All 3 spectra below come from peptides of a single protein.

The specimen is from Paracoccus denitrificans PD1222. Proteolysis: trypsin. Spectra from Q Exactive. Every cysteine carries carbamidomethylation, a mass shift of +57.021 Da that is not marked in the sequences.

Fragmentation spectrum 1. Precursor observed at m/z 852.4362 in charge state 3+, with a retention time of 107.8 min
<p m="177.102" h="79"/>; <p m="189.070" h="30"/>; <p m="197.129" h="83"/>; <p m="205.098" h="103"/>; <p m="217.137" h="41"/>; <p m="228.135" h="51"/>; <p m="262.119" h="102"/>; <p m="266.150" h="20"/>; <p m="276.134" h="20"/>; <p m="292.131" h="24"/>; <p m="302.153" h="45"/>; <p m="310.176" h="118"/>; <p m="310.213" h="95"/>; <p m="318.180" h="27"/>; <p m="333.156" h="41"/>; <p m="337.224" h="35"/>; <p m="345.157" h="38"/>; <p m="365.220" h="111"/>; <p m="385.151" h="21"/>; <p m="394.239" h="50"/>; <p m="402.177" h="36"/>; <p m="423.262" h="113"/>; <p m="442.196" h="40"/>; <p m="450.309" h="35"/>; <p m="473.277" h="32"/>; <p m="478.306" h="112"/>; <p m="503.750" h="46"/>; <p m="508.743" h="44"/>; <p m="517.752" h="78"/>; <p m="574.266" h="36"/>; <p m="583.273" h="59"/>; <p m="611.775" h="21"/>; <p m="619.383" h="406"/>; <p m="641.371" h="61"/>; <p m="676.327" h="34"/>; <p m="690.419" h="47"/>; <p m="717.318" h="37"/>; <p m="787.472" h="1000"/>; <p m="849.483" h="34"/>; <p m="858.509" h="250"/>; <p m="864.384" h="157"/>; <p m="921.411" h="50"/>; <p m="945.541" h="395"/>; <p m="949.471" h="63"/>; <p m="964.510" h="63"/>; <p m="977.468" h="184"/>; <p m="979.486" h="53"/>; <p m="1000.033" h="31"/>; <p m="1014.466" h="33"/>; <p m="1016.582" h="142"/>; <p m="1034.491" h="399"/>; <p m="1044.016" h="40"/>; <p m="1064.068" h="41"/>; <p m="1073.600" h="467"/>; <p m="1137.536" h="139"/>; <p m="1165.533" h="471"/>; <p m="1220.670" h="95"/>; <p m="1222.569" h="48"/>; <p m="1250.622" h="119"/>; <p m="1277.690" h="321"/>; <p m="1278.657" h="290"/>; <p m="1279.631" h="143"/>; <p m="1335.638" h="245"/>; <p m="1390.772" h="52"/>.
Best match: GREETSGFIGMIGFGASAPAPVLYK (very strong, 99%)
Fragment assignments:
mz,ion
787.472,y7
1165.533,b11
1073.600,y11
619.383,y5
1034.491,b10
945.541,y9
1277.690,y13
858.509,y8
1335.638,b13
977.468,b9
864.384,b8
1016.582,y10
1137.536,a11
310.176,y2
423.262,y3
478.306,int. PAPVL
365.220,int. PAPV
205.098,int. GF
262.119,int. GFG
310.213,int. PVL
1220.670,y12
197.129,int. PV
177.102,int. GF-CO
517.752,b10^2
949.471,a9
641.371,int. PAPVLY
583.273,b11^2
1390.772,y14
394.239,y7^2
690.419,y6
302.153,int. IGM
508.743,b10-H2O^2
333.156,int. GFGA
717.318,b7
574.266,b11-H2O^2
473.277,y9^2
189.070,int. GM
318.180,int. GFI
292.131,int. SGF
276.134,int. FGA
266.150,int. PAP

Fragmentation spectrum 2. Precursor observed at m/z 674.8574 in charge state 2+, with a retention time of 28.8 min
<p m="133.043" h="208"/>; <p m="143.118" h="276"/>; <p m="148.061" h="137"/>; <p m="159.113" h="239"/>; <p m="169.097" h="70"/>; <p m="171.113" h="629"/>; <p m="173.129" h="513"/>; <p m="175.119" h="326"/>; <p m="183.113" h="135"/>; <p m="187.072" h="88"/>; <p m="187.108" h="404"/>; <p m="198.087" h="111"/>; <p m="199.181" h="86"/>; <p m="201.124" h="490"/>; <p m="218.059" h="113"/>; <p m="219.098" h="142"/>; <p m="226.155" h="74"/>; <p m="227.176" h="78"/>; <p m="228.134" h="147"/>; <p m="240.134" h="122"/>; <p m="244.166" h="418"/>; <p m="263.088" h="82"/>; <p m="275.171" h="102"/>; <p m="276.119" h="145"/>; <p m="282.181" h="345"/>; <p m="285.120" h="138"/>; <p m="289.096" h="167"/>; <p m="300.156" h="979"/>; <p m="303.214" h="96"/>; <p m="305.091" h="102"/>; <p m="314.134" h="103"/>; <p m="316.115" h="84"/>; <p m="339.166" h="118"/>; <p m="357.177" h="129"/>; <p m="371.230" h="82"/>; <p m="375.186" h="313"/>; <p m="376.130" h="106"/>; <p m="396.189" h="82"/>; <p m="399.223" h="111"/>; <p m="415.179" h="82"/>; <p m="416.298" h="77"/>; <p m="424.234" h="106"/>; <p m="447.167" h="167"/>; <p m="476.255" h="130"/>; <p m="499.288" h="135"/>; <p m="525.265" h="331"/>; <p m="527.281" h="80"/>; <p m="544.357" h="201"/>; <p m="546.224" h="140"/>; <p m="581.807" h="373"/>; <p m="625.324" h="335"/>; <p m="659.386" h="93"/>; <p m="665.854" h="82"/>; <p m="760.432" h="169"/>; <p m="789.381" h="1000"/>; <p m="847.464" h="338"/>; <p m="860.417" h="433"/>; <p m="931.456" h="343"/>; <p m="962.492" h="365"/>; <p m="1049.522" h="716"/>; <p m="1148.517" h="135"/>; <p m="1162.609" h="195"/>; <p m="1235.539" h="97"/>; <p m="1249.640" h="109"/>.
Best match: VSLSDSTDQLKR (very strong, 99%)
Fragment assignments:
mz,ion
1049.522,y9
187.108,b2
581.807,y10^2
962.492,y8
282.181,b3-H2O
847.464,y7
625.324,y11^2
525.265,y9^2
175.119,y1
159.113,a2
544.357,y4
1162.609,y10
760.432,y6
357.177,int. DQL
1249.640,y11
424.234,y7^2
303.214,y2
659.386,y5
665.854,p-H2O^2
416.298,y3
169.097,b2-H2O
Another precursor seems to contribute: LSGCAAPTDTMPK [z=2] - b2 201.124, y2 244.166, y4 476.255, y7 789.381, y8 860.417, y9 931.456, y12 1235.539

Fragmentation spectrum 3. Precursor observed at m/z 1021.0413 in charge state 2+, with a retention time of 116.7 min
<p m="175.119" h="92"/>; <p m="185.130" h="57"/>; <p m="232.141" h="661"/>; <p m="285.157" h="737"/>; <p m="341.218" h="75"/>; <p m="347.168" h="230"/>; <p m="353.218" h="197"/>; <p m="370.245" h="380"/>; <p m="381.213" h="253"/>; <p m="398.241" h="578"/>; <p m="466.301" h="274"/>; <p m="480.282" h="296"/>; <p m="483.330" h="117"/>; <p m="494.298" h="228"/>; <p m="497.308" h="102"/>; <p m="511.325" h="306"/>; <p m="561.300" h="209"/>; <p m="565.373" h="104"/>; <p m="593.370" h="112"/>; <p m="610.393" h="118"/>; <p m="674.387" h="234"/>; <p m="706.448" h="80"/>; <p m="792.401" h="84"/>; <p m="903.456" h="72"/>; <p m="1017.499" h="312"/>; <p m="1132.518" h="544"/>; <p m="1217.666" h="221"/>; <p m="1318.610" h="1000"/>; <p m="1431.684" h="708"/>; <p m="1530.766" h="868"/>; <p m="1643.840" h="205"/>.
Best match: LGNLIVLWDNNDITIDGR (very strong, 99%)
Fragment assignments:
mz,ion
1318.610,y11
1530.766,y13
285.157,b3
1431.684,y12
232.141,y2
398.241,b4
1132.518,y10
370.245,a4
1017.499,y9
511.325,b5
381.213,b4-NH3
674.387,y6
347.168,y3
494.298,b5-NH3
561.300,y5
1643.840,y14
610.393,b6
483.330,a5
593.370,b6-NH3
175.119,y1
706.448,b7-NH3
341.218,int. NLI
903.456,y8

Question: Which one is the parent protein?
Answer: Transketolase (Pden_1275, A1B1I6).

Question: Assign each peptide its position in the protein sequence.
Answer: LGNLIVLWDNNDITIDGR (182-199), VSLSDSTDQLKR (200-211), GREETSGFIGMIGFGASAPAPVLYK (630-654).

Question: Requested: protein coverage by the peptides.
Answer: They cover 8% of the protein, 55 of its 672 residues.